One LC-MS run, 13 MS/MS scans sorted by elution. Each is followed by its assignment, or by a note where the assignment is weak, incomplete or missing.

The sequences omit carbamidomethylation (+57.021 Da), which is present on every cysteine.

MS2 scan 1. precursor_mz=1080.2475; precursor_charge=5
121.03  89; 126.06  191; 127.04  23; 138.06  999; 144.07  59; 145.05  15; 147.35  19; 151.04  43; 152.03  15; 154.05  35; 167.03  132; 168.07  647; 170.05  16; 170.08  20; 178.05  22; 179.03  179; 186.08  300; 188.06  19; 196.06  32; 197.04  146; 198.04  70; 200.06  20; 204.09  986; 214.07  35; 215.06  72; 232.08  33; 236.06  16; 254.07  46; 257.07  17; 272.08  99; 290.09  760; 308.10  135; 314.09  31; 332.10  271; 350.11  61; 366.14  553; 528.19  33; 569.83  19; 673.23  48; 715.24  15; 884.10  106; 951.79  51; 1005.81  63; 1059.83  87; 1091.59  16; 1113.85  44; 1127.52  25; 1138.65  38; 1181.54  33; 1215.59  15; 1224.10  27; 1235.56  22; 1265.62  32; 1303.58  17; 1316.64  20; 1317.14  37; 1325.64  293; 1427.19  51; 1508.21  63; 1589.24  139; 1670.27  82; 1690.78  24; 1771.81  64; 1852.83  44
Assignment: not identified

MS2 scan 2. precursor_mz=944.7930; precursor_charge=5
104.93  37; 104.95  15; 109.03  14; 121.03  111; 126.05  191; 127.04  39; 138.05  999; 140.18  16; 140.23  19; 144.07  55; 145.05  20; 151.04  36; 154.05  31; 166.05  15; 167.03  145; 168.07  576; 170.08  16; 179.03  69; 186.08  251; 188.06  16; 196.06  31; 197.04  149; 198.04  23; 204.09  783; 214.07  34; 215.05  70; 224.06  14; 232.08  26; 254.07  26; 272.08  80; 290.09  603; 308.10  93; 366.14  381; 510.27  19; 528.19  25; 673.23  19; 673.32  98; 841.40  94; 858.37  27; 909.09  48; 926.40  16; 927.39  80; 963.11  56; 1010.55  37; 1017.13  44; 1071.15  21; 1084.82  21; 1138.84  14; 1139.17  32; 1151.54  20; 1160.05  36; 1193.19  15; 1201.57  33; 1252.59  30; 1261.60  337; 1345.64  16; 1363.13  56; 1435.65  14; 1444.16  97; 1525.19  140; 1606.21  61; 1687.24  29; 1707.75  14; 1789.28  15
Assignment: unassigned

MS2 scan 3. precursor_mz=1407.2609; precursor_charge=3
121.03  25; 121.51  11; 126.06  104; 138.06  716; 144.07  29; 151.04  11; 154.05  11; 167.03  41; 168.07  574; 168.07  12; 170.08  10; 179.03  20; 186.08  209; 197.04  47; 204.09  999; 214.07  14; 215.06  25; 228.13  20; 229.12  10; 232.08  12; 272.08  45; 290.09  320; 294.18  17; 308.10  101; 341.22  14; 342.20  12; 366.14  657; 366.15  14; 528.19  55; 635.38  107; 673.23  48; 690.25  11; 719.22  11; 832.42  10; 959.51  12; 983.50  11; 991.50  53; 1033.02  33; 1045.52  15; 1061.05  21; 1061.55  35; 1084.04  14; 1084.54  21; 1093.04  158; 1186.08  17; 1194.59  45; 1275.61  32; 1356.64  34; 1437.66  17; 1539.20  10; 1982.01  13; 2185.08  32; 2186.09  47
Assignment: unknown

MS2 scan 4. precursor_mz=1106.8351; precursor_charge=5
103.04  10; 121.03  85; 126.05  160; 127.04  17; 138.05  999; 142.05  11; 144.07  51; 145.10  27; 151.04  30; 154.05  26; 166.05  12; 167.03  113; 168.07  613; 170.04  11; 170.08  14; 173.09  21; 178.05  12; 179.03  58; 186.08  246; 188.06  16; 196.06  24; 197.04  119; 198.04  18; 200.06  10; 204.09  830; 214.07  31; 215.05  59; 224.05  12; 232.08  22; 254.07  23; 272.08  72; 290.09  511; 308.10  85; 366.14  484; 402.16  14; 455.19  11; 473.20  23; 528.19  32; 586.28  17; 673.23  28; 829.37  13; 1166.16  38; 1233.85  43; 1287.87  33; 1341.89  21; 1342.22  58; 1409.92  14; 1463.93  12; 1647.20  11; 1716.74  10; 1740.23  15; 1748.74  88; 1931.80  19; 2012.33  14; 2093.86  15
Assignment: not identified

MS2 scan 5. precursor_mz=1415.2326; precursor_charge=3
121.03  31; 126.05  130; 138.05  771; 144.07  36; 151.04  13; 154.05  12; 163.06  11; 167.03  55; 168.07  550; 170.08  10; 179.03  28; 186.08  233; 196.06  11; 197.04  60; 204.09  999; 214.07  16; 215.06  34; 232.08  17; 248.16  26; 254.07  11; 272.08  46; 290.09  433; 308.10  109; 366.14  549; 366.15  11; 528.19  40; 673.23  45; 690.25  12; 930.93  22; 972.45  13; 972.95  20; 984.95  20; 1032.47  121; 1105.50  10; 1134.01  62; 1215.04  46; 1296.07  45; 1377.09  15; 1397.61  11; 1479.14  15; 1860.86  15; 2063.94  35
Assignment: no peptide assigned

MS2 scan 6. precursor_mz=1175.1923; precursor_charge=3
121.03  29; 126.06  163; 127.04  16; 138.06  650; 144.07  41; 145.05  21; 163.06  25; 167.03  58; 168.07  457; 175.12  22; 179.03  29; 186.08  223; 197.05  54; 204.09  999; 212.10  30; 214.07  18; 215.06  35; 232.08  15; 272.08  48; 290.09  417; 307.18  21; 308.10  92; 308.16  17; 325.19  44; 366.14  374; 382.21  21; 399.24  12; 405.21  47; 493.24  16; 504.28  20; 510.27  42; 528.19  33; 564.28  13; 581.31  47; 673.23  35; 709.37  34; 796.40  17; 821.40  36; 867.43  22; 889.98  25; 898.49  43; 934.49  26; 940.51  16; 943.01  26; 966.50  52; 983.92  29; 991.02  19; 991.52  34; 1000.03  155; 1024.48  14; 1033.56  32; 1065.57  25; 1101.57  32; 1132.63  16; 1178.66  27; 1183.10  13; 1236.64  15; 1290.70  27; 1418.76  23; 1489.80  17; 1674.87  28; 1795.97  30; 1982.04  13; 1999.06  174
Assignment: NPLGQAQSAVVIN[Glycan:HexNAc3Hex5NeuGc1]VTER isolated at M+1
Posterior probability: 0.90
Other possibilities: none found
Molecular formula: C141H236N28O75
Calculated monoisotopic mass: 3521.5514 Da
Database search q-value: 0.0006
Fragment ions:
m/z 175.12: y1
m/z 405.21: y3
m/z 504.28: y4
m/z 212.10: b2
m/z 325.19: b3
m/z 382.21: b4
m/z 510.27: b5
m/z 581.31: b6
m/z 709.37: b7
m/z 796.40: b8
m/z 867.43: b9
m/z 966.50: b10
m/z 1065.57: b11
m/z 1178.66: b12
m/z 307.18: b3-H2O
m/z 308.16: b3-NH3
m/z 493.24: b5-NH3
m/z 564.28: b6-NH3
m/z 138.06: HexNAc fragment
m/z 144.07: HexNAc fragment
m/z 168.07: HexNAc-2H2O
m/z 186.08: HexNAc-H2O
m/z 204.09: HexNAc
m/z 290.09: NeuGc-H2O
m/z 308.10: NeuGc
m/z 366.14: HexHexNAc
m/z 528.19: Hex2HexNAc
m/z 898.49: Y0++
m/z 1000.03: Y1++
m/z 1101.57: Y2++
m/z 1795.97: Y0
m/z 1999.06: Y1

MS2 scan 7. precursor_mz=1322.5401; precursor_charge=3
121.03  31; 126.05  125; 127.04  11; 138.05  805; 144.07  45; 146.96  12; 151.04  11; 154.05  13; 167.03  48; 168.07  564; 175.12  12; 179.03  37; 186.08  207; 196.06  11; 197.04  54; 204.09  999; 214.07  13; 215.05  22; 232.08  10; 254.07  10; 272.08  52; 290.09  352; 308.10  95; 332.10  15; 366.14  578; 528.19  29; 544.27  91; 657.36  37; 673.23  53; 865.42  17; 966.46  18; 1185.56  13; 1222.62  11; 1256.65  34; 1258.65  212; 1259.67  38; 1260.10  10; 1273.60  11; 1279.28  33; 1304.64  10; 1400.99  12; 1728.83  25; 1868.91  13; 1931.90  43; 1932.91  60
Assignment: YTGN[Glycan:HexNAc4Hex5NeuGc2]ASAM[Oxidation]FILPDQGK
Posterior probability: 0.90
Other possibilities: none found
Molecular formula: C160H253N25O88S
Calculated monoisotopic mass: 3964.5811 Da
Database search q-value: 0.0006
Fragment ions:
m/z 544.27: y5
m/z 657.36: y6
m/z 1222.62: y11
m/z 1185.56: b11
m/z 138.05: HexNAc fragment
m/z 144.07: HexNAc fragment
m/z 168.07: HexNAc-2H2O
m/z 186.08: HexNAc-H2O
m/z 204.09: HexNAc
m/z 290.09: NeuGc-H2O
m/z 308.10: NeuGc
m/z 366.14: HexHexNAc
m/z 528.19: Hex2HexNAc
m/z 966.46: Y1++
m/z 1728.83: Y0
m/z 1931.90: Y1
m/z 1932.91: Y1 13C

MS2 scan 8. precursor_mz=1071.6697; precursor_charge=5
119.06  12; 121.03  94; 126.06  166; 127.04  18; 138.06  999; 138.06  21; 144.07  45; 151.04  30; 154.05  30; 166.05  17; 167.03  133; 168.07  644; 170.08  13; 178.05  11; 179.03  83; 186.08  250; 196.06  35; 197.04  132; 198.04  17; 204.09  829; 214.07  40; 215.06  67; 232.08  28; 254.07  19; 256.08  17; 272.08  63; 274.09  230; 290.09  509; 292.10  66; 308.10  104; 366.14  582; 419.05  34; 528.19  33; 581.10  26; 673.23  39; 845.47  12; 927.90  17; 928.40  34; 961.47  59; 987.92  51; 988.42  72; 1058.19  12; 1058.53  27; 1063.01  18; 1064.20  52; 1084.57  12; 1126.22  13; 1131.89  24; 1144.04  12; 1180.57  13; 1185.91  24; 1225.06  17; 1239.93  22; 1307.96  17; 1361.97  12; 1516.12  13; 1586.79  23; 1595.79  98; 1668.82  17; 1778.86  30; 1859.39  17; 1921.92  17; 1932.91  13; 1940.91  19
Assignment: unassigned

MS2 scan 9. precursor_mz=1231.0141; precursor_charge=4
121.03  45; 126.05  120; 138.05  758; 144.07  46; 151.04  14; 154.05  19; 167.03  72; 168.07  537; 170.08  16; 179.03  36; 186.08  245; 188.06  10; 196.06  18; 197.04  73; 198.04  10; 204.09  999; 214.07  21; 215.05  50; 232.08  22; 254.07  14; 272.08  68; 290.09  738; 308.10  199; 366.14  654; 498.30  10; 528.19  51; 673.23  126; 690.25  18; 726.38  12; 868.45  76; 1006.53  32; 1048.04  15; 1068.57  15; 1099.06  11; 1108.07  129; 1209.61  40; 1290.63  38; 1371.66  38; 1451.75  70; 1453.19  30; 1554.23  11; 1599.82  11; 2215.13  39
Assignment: VN[Glycan:HexNAc5Hex6NeuGc3]LSFPSAQSLPASDTHLK
Posterior probability: 0.90
Other possibilities: none found
Molecular formula: C198H318N32O111
Calculated monoisotopic mass: 4920.0223 Da
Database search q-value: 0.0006
Fragment ions:
m/z 498.30: y4
m/z 868.45: y8
m/z 1068.57: y10
m/z 1451.75: y14
m/z 726.38: y14++
m/z 138.05: HexNAc fragment
m/z 144.07: HexNAc fragment
m/z 168.07: HexNAc-2H2O
m/z 186.08: HexNAc-H2O
m/z 204.09: HexNAc
m/z 290.09: NeuGc-H2O
m/z 308.10: NeuGc
m/z 366.14: HexHexNAc
m/z 528.19: Hex2HexNAc
m/z 1006.53: Y0++
m/z 1108.07: Y1++
m/z 1209.61: Y2++
m/z 1290.63: Y3++
m/z 1371.66: Y4++
m/z 2215.13: Y1

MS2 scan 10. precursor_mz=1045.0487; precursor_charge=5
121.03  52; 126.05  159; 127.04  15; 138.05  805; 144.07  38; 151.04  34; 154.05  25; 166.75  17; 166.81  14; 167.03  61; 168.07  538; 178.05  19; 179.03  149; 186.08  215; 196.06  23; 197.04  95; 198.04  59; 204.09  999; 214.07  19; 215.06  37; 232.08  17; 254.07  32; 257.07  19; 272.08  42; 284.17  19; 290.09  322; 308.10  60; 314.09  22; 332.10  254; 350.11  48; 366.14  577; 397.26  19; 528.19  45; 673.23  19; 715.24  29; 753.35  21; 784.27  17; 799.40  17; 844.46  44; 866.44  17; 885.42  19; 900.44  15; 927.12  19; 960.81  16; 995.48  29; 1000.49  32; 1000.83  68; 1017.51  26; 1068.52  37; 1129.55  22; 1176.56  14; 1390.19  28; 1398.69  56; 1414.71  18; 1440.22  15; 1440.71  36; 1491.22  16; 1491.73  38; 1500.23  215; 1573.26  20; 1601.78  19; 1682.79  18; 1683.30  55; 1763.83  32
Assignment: GDTHTQILEGLQFN[Glycan:HexNAc5Hex4Fuc1NeuGc2]LTQTSEADIHK isolated at M+1
Posterior probability: 0.90
Other possibilities: none found
Molecular formula: C212H339N41O110
Calculated monoisotopic mass: 5219.2193 Da
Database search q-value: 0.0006
Fragment ions:
m/z 284.17: y2
m/z 397.26: y3
m/z 799.40: y7
m/z 900.44: y8
m/z 1129.55: y10
m/z 753.35: b7
m/z 866.44: b8
m/z 995.48: b9
m/z 1440.71: b13
m/z 138.05: HexNAc fragment
m/z 144.07: HexNAc fragment
m/z 168.07: HexNAc-2H2O
m/z 186.08: HexNAc-H2O
m/z 204.09: HexNAc
m/z 290.09: NeuGc-H2O
m/z 308.10: NeuGc
m/z 366.14: HexHexNAc
m/z 528.19: Hex2HexNAc
m/z 1000.49: Y1+++
m/z 1398.69: Y0++
m/z 1500.23: Y1++
m/z 1573.26: Y1+Fuc++
m/z 1601.78: Y2++
m/z 1682.79: Y3++
m/z 1763.83: Y4++
m/z 1000.83: Y1+++ 13C
m/z 1683.30: Y3++ 13C

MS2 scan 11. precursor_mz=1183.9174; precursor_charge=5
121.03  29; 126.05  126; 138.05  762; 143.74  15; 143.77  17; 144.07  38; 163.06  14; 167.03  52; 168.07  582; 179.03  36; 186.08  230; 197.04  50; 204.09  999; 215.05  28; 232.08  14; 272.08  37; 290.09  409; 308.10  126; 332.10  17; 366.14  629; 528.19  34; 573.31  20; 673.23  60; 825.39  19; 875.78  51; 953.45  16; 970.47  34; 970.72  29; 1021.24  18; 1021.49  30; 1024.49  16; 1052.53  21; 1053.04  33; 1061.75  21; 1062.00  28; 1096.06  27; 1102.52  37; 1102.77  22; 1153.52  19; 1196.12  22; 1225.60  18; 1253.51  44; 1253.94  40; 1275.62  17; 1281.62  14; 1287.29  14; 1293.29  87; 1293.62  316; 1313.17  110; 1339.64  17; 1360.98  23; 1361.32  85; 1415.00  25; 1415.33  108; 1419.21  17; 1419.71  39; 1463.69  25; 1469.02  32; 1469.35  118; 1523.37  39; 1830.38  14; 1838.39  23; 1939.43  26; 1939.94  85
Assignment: APSHNTTEPDPHSLSPELQALISEVAQHDVQNGR carrying about 2239 Da of N-glycan of unsettled composition, taking the precursor as the M+2 isotope peak
Posterior probability: 0.90
Other possibilities: none found
Fragment ions:
m/z 573.31: y5
m/z 825.39: y7
m/z 953.45: y8
m/z 1024.49: y9
m/z 1339.64: y12
m/z 1052.53: y19++
m/z 1096.06: y20++
m/z 1196.12: y22++
m/z 1313.17: y24++
m/z 875.78: y24+++
m/z 1419.21: y26++
m/z 138.05: HexNAc fragment
m/z 144.07: HexNAc fragment
m/z 168.07: HexNAc-2H2O
m/z 186.08: HexNAc-H2O
m/z 204.09: HexNAc
m/z 366.14: HexHexNAc
m/z 528.19: Hex2HexNAc
m/z 1225.60: Y0+++
m/z 1293.29: Y1+++
m/z 1360.98: Y2+++
m/z 1415.00: Y3+++
m/z 1469.02: Y4+++
m/z 1939.43: Y1++
m/z 1053.04: y19++ 13C
m/z 1293.62: Y1+++ 13C
m/z 1361.32: Y2+++ 13C
m/z 1415.33: Y3+++ 13C
m/z 1419.71: y26++ 13C
m/z 1469.35: Y4+++ 13C
m/z 1939.94: Y1++ 13C

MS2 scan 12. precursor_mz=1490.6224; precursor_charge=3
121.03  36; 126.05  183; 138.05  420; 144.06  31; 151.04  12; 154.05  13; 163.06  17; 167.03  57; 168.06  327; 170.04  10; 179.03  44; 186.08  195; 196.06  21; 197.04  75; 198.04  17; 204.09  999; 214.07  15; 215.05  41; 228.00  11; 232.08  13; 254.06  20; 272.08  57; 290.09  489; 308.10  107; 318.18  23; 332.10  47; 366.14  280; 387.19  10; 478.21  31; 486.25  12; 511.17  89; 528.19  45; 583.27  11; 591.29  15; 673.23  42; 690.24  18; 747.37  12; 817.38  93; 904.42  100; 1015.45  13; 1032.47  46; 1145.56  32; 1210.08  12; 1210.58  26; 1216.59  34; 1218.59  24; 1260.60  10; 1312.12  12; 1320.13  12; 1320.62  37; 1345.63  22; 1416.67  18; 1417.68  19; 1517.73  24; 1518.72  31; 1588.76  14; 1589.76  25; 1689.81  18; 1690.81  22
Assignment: SLGEVN[Glycan:HexNAc3Hex5NeuGc2]FTATAEALQSPELCGNK
Posterior probability: 0.90
Other possibilities: none found
Molecular formula: C179H289N33O96S
Calculated monoisotopic mass: 4468.8468 Da
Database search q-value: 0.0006
Fragment ions:
m/z 318.18: y3
m/z 478.21: y4
m/z 591.29: y5
m/z 817.38: y7
m/z 904.42: y8
m/z 1032.47: y9
m/z 1145.56: y10
m/z 1216.59: y11
m/z 1345.63: y12
m/z 1416.67: y13
m/z 1517.73: y14
m/z 1588.76: y15
m/z 1689.81: y16
m/z 387.19: b4
m/z 486.25: b5
m/z 747.37: b7
m/z 1015.45: y9-NH3
m/z 583.27: b6-NH3
m/z 138.05: HexNAc fragment
m/z 144.06: HexNAc fragment
m/z 168.06: HexNAc-2H2O
m/z 186.08: HexNAc-H2O
m/z 204.09: HexNAc
m/z 290.09: NeuGc-H2O
m/z 308.10: NeuGc
m/z 366.14: HexHexNAc
m/z 528.19: Hex2HexNAc
m/z 1218.59: Y0++
m/z 1320.13: Y1++
m/z 1320.62: Y1++ 13C
m/z 1417.68: y13 13C
m/z 1518.72: y14 13C
m/z 1589.76: y15 13C
m/z 1690.81: y16 13C

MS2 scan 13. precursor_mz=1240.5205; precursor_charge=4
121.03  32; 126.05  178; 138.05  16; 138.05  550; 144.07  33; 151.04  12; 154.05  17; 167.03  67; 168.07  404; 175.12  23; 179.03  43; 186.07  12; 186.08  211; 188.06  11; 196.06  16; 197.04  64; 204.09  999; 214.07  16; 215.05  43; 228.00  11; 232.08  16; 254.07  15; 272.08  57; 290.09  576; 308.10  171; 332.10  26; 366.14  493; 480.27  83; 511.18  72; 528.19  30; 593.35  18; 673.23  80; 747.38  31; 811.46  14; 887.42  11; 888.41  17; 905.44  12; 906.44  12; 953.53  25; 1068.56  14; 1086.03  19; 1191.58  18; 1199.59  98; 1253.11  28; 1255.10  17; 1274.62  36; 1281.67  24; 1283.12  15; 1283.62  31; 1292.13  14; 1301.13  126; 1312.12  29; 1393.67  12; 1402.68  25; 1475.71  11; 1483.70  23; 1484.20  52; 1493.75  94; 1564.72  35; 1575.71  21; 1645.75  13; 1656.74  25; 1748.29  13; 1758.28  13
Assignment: N[Glycan:HexNAc4Hex7NeuGc2]ISEGFSGIPDNVDAAFALPAHR
Posterior probability: 0.90
Other possibilities: none found
Molecular formula: C202H316N36O107
Calculated monoisotopic mass: 4958.0392 Da
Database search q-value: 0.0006
Fragment ions:
m/z 175.12: y1
m/z 480.27: y4
m/z 593.35: y5
m/z 811.46: y7
m/z 953.53: y9
m/z 1068.56: y10
m/z 1281.67: y12
m/z 1493.75: y14
m/z 747.38: y14++
m/z 1086.03: y21++
m/z 905.44: b9
m/z 887.42: b9-H2O
m/z 888.41: b9-NH3
m/z 138.05: HexNAc fragment
m/z 144.07: HexNAc fragment
m/z 168.07: HexNAc-2H2O
m/z 186.08: HexNAc-H2O
m/z 204.09: HexNAc
m/z 290.09: NeuGc-H2O
m/z 308.10: NeuGc
m/z 366.14: HexHexNAc
m/z 528.19: Hex2HexNAc
m/z 1199.59: Y0++
m/z 1301.13: Y1++
m/z 1402.68: Y2++
m/z 1483.70: Y3++
m/z 1564.72: Y4++
m/z 1645.75: Y5++
m/z 906.44: b9 13C
m/z 1484.20: Y3++ 13C

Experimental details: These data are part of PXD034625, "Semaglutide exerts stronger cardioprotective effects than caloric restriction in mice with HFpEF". The sample originates from Mus musculus. Recorded for this sample: material: blood plasma. The digesting enzyme was trypsin. Fragmentation mode: HCD.